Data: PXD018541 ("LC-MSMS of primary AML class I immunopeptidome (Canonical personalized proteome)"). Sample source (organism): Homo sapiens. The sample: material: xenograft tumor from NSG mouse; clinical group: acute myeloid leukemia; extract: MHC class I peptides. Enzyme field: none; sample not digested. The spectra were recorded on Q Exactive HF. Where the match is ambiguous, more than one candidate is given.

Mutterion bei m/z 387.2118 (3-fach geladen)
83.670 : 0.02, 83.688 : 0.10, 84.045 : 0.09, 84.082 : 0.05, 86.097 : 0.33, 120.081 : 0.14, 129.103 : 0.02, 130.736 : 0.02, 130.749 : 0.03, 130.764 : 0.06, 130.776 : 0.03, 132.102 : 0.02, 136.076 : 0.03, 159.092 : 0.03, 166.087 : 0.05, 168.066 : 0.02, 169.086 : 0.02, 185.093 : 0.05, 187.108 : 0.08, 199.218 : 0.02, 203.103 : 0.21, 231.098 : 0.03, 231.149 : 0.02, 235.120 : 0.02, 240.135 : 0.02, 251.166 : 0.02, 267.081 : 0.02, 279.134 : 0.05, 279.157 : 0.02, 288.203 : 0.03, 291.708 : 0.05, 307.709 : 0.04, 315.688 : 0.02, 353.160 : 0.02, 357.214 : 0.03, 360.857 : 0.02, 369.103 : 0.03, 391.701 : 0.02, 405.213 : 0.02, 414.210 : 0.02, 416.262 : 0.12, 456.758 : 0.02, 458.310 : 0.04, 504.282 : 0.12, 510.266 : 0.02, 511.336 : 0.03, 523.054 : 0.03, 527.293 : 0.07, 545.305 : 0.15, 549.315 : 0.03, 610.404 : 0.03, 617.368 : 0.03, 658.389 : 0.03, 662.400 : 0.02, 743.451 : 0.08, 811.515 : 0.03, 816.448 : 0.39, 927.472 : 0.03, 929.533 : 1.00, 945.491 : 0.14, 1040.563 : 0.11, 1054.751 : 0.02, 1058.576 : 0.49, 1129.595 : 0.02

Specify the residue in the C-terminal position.
L/I, leucine or isoleucine.

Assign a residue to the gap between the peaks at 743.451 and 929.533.
The difference is 186.082, which corresponds to tryptophan (W), residue mass 186.079.

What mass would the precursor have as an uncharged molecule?
By the relation M = (m/z − 1.00728) × 3, M is 1158.614 Da.

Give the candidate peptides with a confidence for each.
TEWERVARL [0.99]

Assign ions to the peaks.
929.533 [y7]; 1058.576 [y8]; 86.097 [imm L/I]; 203.103 [a2]; 1040.563 [y8-H2O]; 84.045 [imm E-H2O]; 743.451 [y6]; 307.709 [y5++]; 458.310 [y4]; 159.092 [imm W]; 288.203 [y2]; 231.098 [b2]; 132.102 [y1]; 456.758 [y7-NH3++]

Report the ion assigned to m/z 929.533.
The peak at m/z 929.533 belongs to y7, i.e. the last 7 residues (WERVARL), charge 1+.

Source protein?
Clathrin light chain A (CLTA, P09496), residues 209 to 217.

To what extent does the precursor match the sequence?
We calculate m/z 387.2121, so the error is -0.8 ppm.